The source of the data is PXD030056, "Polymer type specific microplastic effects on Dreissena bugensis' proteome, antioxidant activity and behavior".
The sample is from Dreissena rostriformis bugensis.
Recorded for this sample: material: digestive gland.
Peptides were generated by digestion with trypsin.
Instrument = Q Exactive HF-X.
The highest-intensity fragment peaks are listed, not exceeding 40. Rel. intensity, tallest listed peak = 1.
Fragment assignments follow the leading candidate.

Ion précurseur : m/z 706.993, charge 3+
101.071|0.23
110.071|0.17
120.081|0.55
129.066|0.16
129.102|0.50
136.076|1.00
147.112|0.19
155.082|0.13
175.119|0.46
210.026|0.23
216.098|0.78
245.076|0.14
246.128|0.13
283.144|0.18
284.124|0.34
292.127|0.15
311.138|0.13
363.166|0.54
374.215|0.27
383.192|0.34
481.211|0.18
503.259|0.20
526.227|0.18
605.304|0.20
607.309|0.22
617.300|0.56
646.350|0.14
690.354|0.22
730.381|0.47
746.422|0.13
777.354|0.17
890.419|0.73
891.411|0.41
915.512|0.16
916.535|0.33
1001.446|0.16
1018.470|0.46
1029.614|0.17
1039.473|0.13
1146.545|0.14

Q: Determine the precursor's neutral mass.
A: Using (m/z − 1.00728) × 3, the mass is 2117.957 Da.

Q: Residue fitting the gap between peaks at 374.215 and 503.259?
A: Gap 129.044: glutamate (E), residue mass 129.043.

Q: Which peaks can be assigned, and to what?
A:
ion	m/z
imm(Q)	101.071
imm(F)	120.081
imm(Y)	136.076
y1	175.119
b2	216.098
int(FY-CO)	283.144
int(YQ)	292.127
int(FY)	311.138
b3	363.166
y3	374.215
y4	503.259
b4	526.227
y5	617.300
y6	730.381
y7	890.419
y8-NH3	1001.446
y8	1018.470
y9	1146.545

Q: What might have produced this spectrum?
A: TNFYIGNYQQC[+57.0215]INEAQR
Est. probability: 0.99

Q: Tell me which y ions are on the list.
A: y1, y3, y4, y5, y6, y7, y8 and y9.

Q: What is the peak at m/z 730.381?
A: Peak m/z 730.381 -> y6: the last 6 residues (INEAQR), charge 1+.